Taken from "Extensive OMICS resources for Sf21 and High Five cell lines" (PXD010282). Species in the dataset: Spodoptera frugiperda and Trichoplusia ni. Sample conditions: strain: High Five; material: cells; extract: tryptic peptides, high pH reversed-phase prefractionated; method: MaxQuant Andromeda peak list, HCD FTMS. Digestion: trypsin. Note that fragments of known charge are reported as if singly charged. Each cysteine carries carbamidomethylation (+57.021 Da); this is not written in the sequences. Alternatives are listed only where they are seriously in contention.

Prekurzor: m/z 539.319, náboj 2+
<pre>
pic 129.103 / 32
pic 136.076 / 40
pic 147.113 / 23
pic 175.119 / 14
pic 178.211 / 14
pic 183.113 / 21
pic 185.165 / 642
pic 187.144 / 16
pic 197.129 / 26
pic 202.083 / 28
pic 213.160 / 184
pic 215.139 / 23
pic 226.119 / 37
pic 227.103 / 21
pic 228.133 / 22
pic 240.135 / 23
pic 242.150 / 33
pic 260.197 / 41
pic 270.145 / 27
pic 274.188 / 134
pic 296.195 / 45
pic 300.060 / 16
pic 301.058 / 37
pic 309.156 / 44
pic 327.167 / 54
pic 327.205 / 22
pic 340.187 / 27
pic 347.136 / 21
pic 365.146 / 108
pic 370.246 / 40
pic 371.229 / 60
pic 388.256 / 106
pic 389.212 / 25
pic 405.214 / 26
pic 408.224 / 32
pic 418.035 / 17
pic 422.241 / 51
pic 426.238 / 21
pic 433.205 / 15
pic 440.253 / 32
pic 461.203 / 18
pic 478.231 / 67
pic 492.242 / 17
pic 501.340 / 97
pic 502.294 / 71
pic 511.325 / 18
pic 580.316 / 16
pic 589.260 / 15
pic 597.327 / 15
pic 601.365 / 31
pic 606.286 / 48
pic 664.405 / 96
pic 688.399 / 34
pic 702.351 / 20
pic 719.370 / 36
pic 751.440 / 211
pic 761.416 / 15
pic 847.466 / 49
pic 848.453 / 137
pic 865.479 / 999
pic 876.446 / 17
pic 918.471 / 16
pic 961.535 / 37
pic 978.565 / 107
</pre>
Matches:
- VINSYIQLK (high)
Modified residues: none
Elemental formula: C50H84N12O14
Backbone bonds with an ion: 8 of 8
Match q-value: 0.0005
Source protein: Thymidylate kinase (LOC113492125, A0A7E5VAC6)
Residues: 50-58
Organism: Trichoplusia ni
Measured neutral mass: 1076.623 Da
Residues the ladder does not order: none
Ions assigned:
<pre>
pic 129.103 / 32 (y1-18)
pic 136.076 / 40 (Imm-Y)
pic 147.113 / 23 (y1)
pic 175.119 / 14 (none)
pic 178.211 / 14 (none)
pic 183.113 / 21 (none)
pic 185.165 / 642 (a2)
pic 187.144 / 16 (none)
pic 197.129 / 26 (none)
pic 202.083 / 28 (internal NS)
pic 213.160 / 184 (b2)
pic 215.139 / 23 (none)
pic 226.119 / 37 (none)
pic 227.103 / 21 (none)
pic 228.133 / 22 (internal IN)
pic 240.135 / 23 (none)
pic 242.150 / 33 (internal IQ)
pic 260.197 / 41 (y2)
pic 270.145 / 27 (none)
pic 274.188 / 134 (none)
pic 296.195 / 45 (none)
pic 300.060 / 16 (none)
pic 301.058 / 37 (none)
pic 309.156 / 44 (none)
pic 327.167 / 54 (none)
pic 327.205 / 22 (b3)
pic 340.187 / 27 (none)
pic 347.136 / 21 (internal NSY-18)
pic 365.146 / 108 (internal NSY)
pic 370.246 / 40 (y3-18)
pic 371.229 / 60 (y3-17)
pic 388.256 / 106 (y3)
pic 389.212 / 25 (none)
pic 405.214 / 26 (internal YIQ)
pic 408.224 / 32 (none)
pic 418.035 / 17 (none)
pic 422.241 / 51 (none)
pic 426.238 / 21 (none)
pic 433.205 / 15 (none)
pic 440.253 / 32 (none)
pic 461.203 / 18 (none)
pic 478.231 / 67 (internal INSY)
pic 492.242 / 17 (internal SYIQ)
pic 501.340 / 97 (y4)
pic 502.294 / 71 (none)
pic 511.325 / 18 (none)
pic 580.316 / 16 (none)
pic 589.260 / 15 (none)
pic 597.327 / 15 (none)
pic 601.365 / 31 (none)
pic 606.286 / 48 (none)
pic 664.405 / 96 (y5)
pic 688.399 / 34 (none)
pic 702.351 / 20 (none)
pic 719.370 / 36 (none)
pic 751.440 / 211 (y6)
pic 761.416 / 15 (none)
pic 847.466 / 49 (y7-18)
pic 848.453 / 137 (y7-17)
pic 865.479 / 999 (y7)
pic 876.446 / 17 (none)
pic 918.471 / 16 (none)
pic 961.535 / 37 (y8-17)
pic 978.565 / 107 (y8)
</pre>